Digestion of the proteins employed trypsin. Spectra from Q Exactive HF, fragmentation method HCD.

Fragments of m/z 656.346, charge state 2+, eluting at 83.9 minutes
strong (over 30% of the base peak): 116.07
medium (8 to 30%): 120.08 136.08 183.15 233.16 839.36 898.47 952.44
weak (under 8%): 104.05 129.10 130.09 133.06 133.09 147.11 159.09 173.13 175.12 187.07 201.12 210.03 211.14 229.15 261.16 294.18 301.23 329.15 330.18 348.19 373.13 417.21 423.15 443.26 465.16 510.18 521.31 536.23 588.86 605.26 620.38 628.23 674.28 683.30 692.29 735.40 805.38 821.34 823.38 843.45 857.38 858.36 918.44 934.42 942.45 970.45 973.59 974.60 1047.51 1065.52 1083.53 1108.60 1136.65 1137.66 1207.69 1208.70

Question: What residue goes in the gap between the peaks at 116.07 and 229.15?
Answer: The spacing comes out at 113.08. That corresponds to leucine or isoleucine (L/I), residue mass 113.08.

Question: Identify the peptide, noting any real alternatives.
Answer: FLSYGDSSLLIP, secure

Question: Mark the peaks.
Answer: 116.07: y1, 136.08: Y immonium, 120.08: F immonium, 952.44: b9-H2O, 839.36: b8-H2O, 233.16: a2, 229.15: y2, 970.45: b9, 201.12: int LS, 423.15: int SYGD, 683.30: b6, 1065.52: b10-H2O, 173.13: int LS-CO, 261.16: b2, 857.38: b8, 1083.53: b10, 330.18: b3-H2O, 211.14: y2-H2O, 942.45: a9, 348.19: b3

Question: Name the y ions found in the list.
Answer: y1 and y2.

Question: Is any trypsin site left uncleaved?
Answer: The peptide contains none.